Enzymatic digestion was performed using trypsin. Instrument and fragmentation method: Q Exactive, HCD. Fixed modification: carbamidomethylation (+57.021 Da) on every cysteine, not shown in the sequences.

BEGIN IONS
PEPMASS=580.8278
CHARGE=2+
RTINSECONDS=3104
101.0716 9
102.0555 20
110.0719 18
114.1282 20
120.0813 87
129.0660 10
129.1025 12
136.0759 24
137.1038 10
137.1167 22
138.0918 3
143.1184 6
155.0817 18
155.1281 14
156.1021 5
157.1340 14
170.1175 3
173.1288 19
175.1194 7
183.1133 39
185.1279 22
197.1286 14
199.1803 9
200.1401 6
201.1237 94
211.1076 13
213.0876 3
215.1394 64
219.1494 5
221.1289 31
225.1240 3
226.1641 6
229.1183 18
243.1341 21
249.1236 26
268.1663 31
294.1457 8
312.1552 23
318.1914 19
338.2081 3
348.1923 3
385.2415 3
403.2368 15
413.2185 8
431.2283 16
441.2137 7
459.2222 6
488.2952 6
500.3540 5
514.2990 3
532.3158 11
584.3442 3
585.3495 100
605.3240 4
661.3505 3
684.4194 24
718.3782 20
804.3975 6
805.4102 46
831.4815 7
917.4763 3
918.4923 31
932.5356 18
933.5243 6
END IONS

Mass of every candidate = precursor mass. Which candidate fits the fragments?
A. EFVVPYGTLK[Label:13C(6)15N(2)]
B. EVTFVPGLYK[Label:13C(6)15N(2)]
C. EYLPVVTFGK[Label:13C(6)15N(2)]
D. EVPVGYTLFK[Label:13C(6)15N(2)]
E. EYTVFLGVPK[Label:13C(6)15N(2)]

Final answer: B, EVTFVPGLYK[Label:13C(6)15N(2)]. Matched b and y ions: 1 for A, 8 for B, 1 for C, 3 for D and 1 for E.

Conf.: 0.99
Peak labels: a1 102.06; immonium F 120.08; immonium Y 136.08; y1-H2O 137.12; internal-PG 155.08; y1 155.13; internal-VP 197.13; a2 201.12; b2-H2O 211.11; internal-TF-CO 221.13; b2 229.12; internal-TF 249.12; internal-PGL 268.17; b3-H2O 312.16; y2 318.19; internal-VTF 348.19; internal-PGLY 431.23; b4-H2O 459.22; y4 488.30; y5 585.35; y6 684.42; y7 831.48; y8 932.54